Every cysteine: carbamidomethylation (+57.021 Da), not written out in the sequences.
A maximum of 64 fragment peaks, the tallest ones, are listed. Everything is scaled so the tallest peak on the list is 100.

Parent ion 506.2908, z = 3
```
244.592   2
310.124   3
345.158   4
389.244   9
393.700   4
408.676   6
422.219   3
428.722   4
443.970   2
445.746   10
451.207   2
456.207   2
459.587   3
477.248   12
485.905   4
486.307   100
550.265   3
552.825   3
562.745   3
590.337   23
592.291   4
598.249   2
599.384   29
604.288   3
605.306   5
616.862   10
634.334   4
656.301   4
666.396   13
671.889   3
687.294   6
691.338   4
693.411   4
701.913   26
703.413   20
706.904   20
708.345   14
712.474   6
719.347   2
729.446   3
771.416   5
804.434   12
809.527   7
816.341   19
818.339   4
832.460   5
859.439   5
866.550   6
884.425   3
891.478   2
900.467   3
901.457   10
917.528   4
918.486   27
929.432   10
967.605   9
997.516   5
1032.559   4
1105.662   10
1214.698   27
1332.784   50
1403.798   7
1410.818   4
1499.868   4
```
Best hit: NAVQHTGPILPITR, very high, 99%
Calculated mass: 1515.8522 Da; Precursor error: -1.0 ppm; Explained intensity: 49%; Neutral mass: 1515.851 Da
Peak labels: {"y3": 389.24, "y4": 486.31, "y5": 599.38, "y6": 712.47, "y7": 809.53, "y8": 866.55, "y9": 967.61, "y10²⁺": 552.83, "y11²⁺": 616.86, "y12²⁺": 666.40, "y13²⁺": 701.91, "b5": 550.27, "b7": 708.35, "b9": 918.49, "b13²⁺": 671.89, "y11-H2O": 1214.70, "y13-NH3²⁺": 693.41, "b9-H2O": 900.47, "b9-NH3": 901.46}
Probable co-eluting peptide: VVHM(+15.99)M(+15.99)GELLGWSK (3+), giving y4 477.25, b6 687.29, y6 703.41, b7 816.34, y7 832.46

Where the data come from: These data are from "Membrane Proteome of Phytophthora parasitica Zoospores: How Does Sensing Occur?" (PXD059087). The sample was sourced from Phytophthora nicotianae. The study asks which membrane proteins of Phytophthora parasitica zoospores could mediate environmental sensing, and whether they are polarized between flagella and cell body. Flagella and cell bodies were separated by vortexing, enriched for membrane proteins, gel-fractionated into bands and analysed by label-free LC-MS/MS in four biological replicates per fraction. Sample conditions: material: zoospore flagella membrane fraction; time: zoospore stage; medium: V8 liquid medium, then 2% water agar for 7 days, zoospores released in water; extract: membrane-enriched (Mem-PER), SDS-PAGE gel band in-gel tryptic digest. Digestion of the proteins employed trypsin. Analysis was carried out on timsTOF Pro.